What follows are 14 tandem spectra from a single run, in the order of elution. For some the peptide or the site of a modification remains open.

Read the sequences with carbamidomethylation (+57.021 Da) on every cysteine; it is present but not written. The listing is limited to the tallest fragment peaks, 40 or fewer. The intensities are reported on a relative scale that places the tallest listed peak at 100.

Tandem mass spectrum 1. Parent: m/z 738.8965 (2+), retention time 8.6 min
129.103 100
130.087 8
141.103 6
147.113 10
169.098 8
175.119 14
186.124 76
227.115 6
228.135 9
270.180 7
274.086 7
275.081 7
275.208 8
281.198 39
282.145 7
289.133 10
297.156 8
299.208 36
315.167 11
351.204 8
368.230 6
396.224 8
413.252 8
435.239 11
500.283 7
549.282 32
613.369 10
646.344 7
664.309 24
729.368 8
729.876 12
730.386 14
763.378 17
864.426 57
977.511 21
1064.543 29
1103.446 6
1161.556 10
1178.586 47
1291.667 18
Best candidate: GKINSITVDNCKK
P(correct): 99%
Cleavages seen: 11 of 12 | Protein: Adenylyl cyclase-associated protein 1 (CAP1, Q01518) | Order not fixed by the main ion series: G1-K2
Annotation: [(129.103, "y(1)-H2O"), (186.124, "b(2)"), (864.426, "y(7)"), (1178.586, "y(10)"), (281.198, "b(3)-H2O"), (299.208, "b(3)"), (549.282, "y(4)"), (1064.543, "y(9)"), (664.309, "y(5)"), (977.511, "y(8)"), (1291.667, "y(11)"), (763.378, "y(6)"), (730.386, "p-NH3++"), (435.239, "y(3)"), (315.167, "internal-INS"), (1161.556, "y(10)-NH3"), (147.113, "y(1)"), (289.133, "internal-CK"), (613.369, "b(6)"), (228.135, "internal-IN"), (130.087, "y(1)-NH3"), (396.224, "b(4)-NH3"), (275.208, "y(2)"), (297.156, "internal-INS-H2O"), (169.098, "b(2)-NH3"), (413.252, "b(4)"), (646.344, "y(11)++"), (500.283, "b(5)"), (275.081, "internal-NC")]

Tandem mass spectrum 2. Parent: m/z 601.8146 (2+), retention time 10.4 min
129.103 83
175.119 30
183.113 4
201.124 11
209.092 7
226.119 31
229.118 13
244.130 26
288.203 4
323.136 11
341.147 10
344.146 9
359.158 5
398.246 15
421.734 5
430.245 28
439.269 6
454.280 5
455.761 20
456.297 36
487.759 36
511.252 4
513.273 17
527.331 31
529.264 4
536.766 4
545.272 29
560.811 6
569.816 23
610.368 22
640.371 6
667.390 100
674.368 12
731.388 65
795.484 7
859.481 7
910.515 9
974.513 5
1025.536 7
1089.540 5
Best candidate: IDDKGM(+15.99)APALR
P(correct): 99%
Cleavages seen: 9 of 10 | Protein: Plasminogen activator inhibitor 1 (SERPINE1, P05121) | Order not fixed by the main ion series: P8-A9
Annotation: [(667.390, "y(7)-CH4SO"), (731.388, "y(7)"), (456.297, "y(4)"), (487.759, "y(9)++"), (527.331, "y(5)"), (175.119, "y(1)"), (545.272, "y(10)++"), (430.245, "y(8)++"), (244.130, "internal-DK"), (569.816, "p-CH4SO++"), (610.368, "y(6)-CH4SO"), (455.761, "y(9)-CH4SO++"), (513.273, "y(10)-CH4SO++"), (398.246, "y(8)-CH4SO++"), (229.118, "b(2)"), (674.368, "y(6)"), (201.124, "a(2)"), (910.515, "y(9)-CH4SO"), (344.146, "b(3)"), (795.484, "y(8)-CH4SO"), (1025.536, "y(10)-CH4SO"), (859.481, "y(8)"), (439.269, "y(4)-NH3"), (359.158, "internal-DDK"), (974.513, "y(9)"), (1089.540, "y(10)"), (421.734, "y(8)-NH3++"), (511.252, "b(5)-H2O"), (529.264, "b(5)"), (288.203, "y(2)")]

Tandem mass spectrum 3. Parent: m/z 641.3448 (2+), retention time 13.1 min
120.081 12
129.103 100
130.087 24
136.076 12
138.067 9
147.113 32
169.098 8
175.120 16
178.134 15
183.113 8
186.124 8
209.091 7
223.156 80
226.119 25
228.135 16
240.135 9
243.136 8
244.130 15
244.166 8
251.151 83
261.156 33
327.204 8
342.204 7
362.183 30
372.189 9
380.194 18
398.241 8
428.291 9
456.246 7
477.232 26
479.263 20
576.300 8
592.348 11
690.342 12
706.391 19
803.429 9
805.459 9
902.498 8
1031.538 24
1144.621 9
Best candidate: HLEVLNVSENK
P(correct): 99%
Cleavages seen: 9 of 10 | Protein: Tubulin-specific chaperone E (TBCE, Q15813) | Order not fixed by the main ion series: S8-E9
Annotation: [(129.103, "y(1)-H2O"), (251.151, "b(2)"), (223.156, "a(2)"), (261.156, "y(2)"), (147.113, "y(1)"), (362.183, "b(3)-H2O"), (477.232, "y(4)"), (130.087, "y(1)-NH3"), (1031.538, "y(9)"), (479.263, "b(4)"), (706.391, "b(6)"), (380.194, "b(3)"), (228.135, "internal-LN"), (244.130, "y(2)-NH3"), (690.342, "y(6)"), (592.348, "b(5)"), (803.429, "y(7)"), (1144.621, "y(10)"), (372.189, "y(3)-H2O"), (805.459, "b(7)"), (327.204, "internal-VLN"), (576.300, "y(5)"), (902.498, "y(8)"), (243.136, "internal-LE"), (342.204, "internal-LEV"), (456.246, "internal-EVLN")]

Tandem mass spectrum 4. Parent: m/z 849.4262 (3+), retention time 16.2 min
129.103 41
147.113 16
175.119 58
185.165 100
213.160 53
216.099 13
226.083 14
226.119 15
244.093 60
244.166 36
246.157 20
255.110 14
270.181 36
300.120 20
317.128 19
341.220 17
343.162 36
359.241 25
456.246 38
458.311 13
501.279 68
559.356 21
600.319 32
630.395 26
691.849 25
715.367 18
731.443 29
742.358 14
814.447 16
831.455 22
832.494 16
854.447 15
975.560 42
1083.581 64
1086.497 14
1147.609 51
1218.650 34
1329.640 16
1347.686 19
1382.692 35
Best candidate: not identified

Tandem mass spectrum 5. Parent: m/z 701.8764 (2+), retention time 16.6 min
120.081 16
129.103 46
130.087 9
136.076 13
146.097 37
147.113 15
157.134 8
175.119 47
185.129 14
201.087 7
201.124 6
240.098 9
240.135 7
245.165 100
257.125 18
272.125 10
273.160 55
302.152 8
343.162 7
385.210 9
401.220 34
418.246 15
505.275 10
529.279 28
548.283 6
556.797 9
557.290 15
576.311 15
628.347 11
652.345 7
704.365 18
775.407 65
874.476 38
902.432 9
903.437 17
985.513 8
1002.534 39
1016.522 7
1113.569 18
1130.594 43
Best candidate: KAAEQTAAREQAK selected as M+1
P(correct): 80%
Annotation: [(129.103, "y(1)-H2O"), (1002.534, "y(9)"), (874.476, "y(8)"), (1113.569, "y(10)-H2O"), (557.290, "y(10)-H2O++"), (147.113, "y(1)"), (130.087, "y(1)-NH3"), (985.513, "y(9)-NH3"), (201.124, "y(2)-NH3")]

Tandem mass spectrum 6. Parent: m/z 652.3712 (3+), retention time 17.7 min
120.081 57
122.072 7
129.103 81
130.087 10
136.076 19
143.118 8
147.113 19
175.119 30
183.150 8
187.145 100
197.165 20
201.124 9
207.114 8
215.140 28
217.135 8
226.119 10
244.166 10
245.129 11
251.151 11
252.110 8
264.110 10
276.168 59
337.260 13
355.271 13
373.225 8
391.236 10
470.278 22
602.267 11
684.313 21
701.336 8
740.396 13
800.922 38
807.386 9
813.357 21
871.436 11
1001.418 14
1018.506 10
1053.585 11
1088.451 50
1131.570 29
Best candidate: KLLPPFKPQVTSEVDTR
P(correct): 90%
Cleavages seen: 5 of 16 | Protein: RAC-beta serine/threonine-protein kinase (AKT2, P31751) | Order not fixed by the main ion series: K1-L3, P4-K7, P8-V10, T11-D15
Annotation: [(276.168, "y(2)"), (120.081, "immonium F"), (800.922, "y(14)++"), (175.119, "y(1)"), (1131.570, "y(10)"), (470.278, "internal-PPFK"), (337.260, "b(3)-H2O"), (355.271, "b(3)"), (807.386, "y(7)"), (373.225, "internal-PFK")]
Probable second peptide in the scan: TLSGMESYCVR/2 at m/z 651.80, with b(2) 215.140, y(5) 684.313, y(6) 813.357, y(8) 1001.418, y(9) 1088.451

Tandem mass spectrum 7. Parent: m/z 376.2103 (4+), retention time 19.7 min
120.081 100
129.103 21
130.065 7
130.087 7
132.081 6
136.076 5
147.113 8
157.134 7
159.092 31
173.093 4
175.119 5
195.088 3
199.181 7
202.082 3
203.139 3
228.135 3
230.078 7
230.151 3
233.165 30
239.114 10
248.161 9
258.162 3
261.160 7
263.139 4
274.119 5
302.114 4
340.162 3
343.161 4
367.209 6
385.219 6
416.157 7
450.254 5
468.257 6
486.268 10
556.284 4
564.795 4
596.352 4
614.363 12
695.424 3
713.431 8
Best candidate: FIINDWVKTHTK
P(correct): 99%
Cleavages seen: 9 of 11 | Protein: Plasminogen activator inhibitor 1 (SERPINE1, P05121) | Order not fixed by the main ion series: F1-I2, N4-D5
Annotation: [(120.081, "immonium F"), (159.092, "immonium W"), (233.165, "a(2)"), (129.103, "y(1)-H2O"), (614.363, "y(5)"), (239.114, "internal-TH"), (486.268, "y(4)"), (248.161, "y(2)"), (147.113, "y(1)"), (713.431, "y(6)"), (261.160, "b(2)"), (130.087, "y(1)-NH3"), (416.157, "internal-NDW"), (230.078, "internal-ND"), (468.257, "y(4)-H2O"), (367.209, "y(3)-H2O"), (385.219, "y(3)"), (274.119, "internal-DW-CO"), (450.254, "y(7)++"), (302.114, "internal-DW"), (596.352, "y(5)-H2O"), (564.795, "y(9)++"), (556.284, "y(9)-NH3++"), (343.161, "internal-IND"), (202.082, "internal-ND-CO"), (228.135, "internal-IN"), (340.162, "internal-THT"), (230.151, "y(2)-H2O"), (695.424, "y(6)-H2O")]

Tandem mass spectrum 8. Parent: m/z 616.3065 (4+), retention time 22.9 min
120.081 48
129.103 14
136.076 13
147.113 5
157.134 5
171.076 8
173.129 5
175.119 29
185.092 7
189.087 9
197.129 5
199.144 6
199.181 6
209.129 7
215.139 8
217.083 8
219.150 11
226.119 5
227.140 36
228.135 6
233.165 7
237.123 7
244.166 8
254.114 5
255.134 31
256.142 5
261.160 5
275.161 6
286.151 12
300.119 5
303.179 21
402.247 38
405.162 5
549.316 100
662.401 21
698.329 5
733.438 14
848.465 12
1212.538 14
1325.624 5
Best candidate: unidentified

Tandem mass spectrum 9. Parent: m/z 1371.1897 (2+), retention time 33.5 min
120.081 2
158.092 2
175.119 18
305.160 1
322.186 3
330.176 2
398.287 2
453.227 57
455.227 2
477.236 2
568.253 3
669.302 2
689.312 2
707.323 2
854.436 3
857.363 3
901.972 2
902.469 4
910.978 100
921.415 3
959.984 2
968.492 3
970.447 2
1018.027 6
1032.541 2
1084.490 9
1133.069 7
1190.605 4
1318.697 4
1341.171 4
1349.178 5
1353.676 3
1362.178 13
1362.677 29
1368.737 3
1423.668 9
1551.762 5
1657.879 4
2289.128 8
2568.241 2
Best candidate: FSLETEVDLRKPLENLGMTDMFR
P(correct): 99%
Cleavages seen: 15 of 22 | Protein: Plasminogen activator inhibitor 1 (SERPINE1, P05121) | Order not fixed by the main ion series: F1-E4, T5-E6, P12-E14, G17-M18
Annotation: [(910.978, "y(15)++"), (453.227, "y(3)"), (1362.677, "p-NH3++"), (175.119, "y(1)"), (1362.178, "p-H2O++"), (1084.490, "y(9)"), (1423.668, "y(12)"), (2289.128, "b(20)"), (1133.069, "y(19)++"), (1018.027, "y(17)++"), (1551.762, "y(13)"), (1190.605, "b(10)"), (1318.697, "b(11)"), (902.469, "y(15)-NH3++"), (1657.879, "b(14)"), (857.363, "y(7)"), (854.436, "y(14)++"), (568.253, "y(4)"), (921.415, "b(8)"), (322.186, "y(2)"), (968.492, "y(16)++"), (970.447, "y(8)"), (669.302, "y(5)"), (901.972, "y(15)-H2O++"), (120.081, "immonium F"), (959.984, "y(16)-NH3++"), (477.236, "b(4)"), (158.092, "y(1)-NH3"), (689.312, "b(6)-H2O"), (707.323, "b(6)"), (398.287, "internal-LRK"), (305.160, "y(2)-NH3")]

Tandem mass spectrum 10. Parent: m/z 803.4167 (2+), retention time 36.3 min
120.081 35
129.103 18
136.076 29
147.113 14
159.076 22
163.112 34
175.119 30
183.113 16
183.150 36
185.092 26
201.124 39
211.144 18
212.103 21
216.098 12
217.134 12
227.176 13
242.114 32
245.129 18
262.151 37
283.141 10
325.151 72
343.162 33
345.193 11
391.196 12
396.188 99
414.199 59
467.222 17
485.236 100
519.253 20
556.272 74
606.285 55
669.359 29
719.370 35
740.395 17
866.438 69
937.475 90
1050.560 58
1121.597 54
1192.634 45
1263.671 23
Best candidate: (+42.01)-AAGTAAALAFLSQESR
P(correct): 99%
Cleavages seen: 14 of 15 | Protein: Nucleoplasmin-3 (NPM3, O75607) | Order not fixed by the main ion series: A1-A2
Annotation: [(485.236, "b(6)"), (396.188, "b(5)-H2O"), (937.475, "y(8)"), (556.272, "b(7)"), (325.151, "b(4)-H2O"), (866.438, "y(7)"), (414.199, "b(5)"), (1050.560, "y(9)"), (606.285, "y(5)"), (1121.597, "y(10)"), (1192.634, "y(11)"), (201.124, "internal-LS"), (262.151, "y(2)"), (120.081, "immonium F"), (719.370, "y(6)"), (343.162, "b(4)"), (242.114, "b(3)"), (175.119, "y(1)"), (669.359, "b(8)"), (185.092, "b(2)"), (1263.671, "y(12)"), (159.076, "internal-GT"), (519.253, "y(4)"), (740.395, "b(9)"), (467.222, "b(6)-H2O"), (183.113, "internal-LS-H2O"), (216.098, "internal-SQ"), (391.196, "y(3)")]

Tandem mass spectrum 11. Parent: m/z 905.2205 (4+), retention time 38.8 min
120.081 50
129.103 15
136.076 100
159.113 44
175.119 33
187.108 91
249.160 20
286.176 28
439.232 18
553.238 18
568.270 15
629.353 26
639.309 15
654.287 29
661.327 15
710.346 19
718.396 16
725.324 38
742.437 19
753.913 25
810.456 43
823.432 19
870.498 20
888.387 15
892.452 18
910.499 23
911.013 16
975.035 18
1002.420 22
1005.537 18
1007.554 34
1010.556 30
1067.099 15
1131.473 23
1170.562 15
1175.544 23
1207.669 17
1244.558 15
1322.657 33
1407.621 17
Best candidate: KDTLTEEETQFYIAETVLAIDSIHQLGFIHR
P(correct): 90%
Cleavages seen: 13 of 30 | Protein: Serine/threonine-protein kinase 38 (STK38, Q15208) | Order not fixed by the main ion series: K1-Q10, F11-Y12, E15-V17, I20-D21, S22-I23, G27-H30
Annotation: [(136.076, "immonium Y"), (120.081, "immonium F"), (810.456, "y(14)++"), (1007.554, "y(8)"), (175.119, "y(1)"), (1010.556, "y(18)++"), (629.353, "y(5)"), (753.913, "y(13)++"), (1175.544, "b(10)"), (870.498, "y(7)"), (742.437, "y(6)"), (975.035, "y(17)++"), (1207.669, "y(10)"), (718.396, "y(12)++"), (1067.099, "y(19)++")]
Probable second peptide in the scan: SVVPGGGAVEAALSIYLENYATSM(+15.99)GSR/3 at m/z 905.78, with b(2) 187.108, b(3) 286.176, y(5) 553.238, y(6) 654.287, y(7) 725.324, y(8) 888.387, y(10) 1131.473, y(11) 1244.558, y(12) 1407.621

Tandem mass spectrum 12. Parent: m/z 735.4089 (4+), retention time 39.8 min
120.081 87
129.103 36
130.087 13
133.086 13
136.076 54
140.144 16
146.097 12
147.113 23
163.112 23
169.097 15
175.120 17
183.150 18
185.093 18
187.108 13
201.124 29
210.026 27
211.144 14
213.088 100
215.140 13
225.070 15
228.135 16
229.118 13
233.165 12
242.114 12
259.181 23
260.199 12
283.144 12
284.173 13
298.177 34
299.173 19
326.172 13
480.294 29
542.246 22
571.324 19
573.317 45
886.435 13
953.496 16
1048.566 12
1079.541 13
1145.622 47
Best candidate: QGLLPSLEDLLFYTIAEGQEKIPVHK
P(correct): 60%
Annotation: [(120.081, "immonium F"), (136.076, "immonium Y"), (129.103, "y(1)-H2O"), (298.177, "internal-LPS"), (480.294, "y(4)"), (147.113, "y(1)"), (542.246, "internal-PSLED"), (299.173, "b(3)"), (953.496, "b(9)"), (284.173, "y(2)"), (130.087, "y(1)-NH3"), (1048.566, "b(10)-H2O")]

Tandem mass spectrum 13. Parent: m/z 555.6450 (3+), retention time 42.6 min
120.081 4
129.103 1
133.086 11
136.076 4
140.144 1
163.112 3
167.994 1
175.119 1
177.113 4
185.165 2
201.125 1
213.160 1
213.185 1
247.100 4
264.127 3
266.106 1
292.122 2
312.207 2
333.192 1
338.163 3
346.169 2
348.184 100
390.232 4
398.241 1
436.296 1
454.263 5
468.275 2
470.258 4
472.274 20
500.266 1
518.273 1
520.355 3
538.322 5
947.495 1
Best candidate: LVLVNALYFNGQWK
P(correct): 60%
Annotation: [(136.076, "immonium Y"), (120.081, "immonium F"), (185.165, "a(2)"), (213.160, "b(2)"), (129.103, "y(1)-H2O"), (333.192, "y(2)"), (518.273, "y(4)")]

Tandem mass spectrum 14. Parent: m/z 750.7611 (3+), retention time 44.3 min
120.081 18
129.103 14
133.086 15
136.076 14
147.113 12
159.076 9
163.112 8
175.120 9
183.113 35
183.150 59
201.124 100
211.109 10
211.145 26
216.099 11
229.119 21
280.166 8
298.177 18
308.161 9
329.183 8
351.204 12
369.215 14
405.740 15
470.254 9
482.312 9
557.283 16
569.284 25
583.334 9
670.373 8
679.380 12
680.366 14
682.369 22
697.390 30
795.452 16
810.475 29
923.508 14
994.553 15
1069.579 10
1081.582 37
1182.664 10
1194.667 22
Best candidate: unknown

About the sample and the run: The analysed material came from Homo sapiens. Recorded for this sample: strain: Panc-1; material: pancreatic ductal adenocarcinoma cells; treatment: pull-down with bait Flag-PAI-1; extract: anti-Flag immunoprecipitate. The proteins underwent trypsin digestion. Note that the data were acquired on Q Exactive Plus with HCD fragmentation.